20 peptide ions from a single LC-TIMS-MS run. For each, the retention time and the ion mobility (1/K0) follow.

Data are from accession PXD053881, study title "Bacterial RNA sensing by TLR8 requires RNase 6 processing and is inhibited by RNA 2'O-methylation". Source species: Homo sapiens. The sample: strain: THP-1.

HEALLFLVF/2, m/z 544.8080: 91.5 min, 1/K0 0.852
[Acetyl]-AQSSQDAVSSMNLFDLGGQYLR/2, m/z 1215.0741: 88.4 min, 1/K0 1.276
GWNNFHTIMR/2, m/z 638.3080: 44.3 min, 1/K0 0.948
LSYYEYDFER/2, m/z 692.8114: 57.0 min, 1/K0 0.962
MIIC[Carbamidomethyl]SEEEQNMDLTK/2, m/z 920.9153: 53.0 min, 1/K0 1.093
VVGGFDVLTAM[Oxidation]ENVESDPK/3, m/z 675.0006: 81.1 min, 1/K0 0.812
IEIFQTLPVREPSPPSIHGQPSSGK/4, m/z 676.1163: 66.7 min, 1/K0 0.925
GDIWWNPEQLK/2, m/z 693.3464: 73.4 min, 1/K0 0.981
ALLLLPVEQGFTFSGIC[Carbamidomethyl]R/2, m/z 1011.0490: 90.4 min, 1/K0 1.197
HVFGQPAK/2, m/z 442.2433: 6.9 min, 1/K0 0.788
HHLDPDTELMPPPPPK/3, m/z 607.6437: 37.5 min, 1/K0 0.872
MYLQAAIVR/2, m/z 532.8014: 50.1 min, 1/K0 0.878
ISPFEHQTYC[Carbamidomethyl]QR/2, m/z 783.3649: 24.7 min, 1/K0 1.025
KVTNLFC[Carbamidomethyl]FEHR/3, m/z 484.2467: 38.7 min, 1/K0 0.769
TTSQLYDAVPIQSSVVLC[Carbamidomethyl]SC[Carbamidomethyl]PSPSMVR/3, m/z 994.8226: 79.5 min, 1/K0 1.040
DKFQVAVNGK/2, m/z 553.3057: 16.9 min, 1/K0 0.862
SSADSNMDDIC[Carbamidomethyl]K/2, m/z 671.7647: 17.0 min, 1/K0 0.922
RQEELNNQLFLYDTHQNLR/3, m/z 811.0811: 53.3 min, 1/K0 0.935
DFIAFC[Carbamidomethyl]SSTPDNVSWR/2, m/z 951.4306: 77.8 min, 1/K0 1.121
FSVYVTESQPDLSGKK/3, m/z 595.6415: 46.9 min, 1/K0 0.862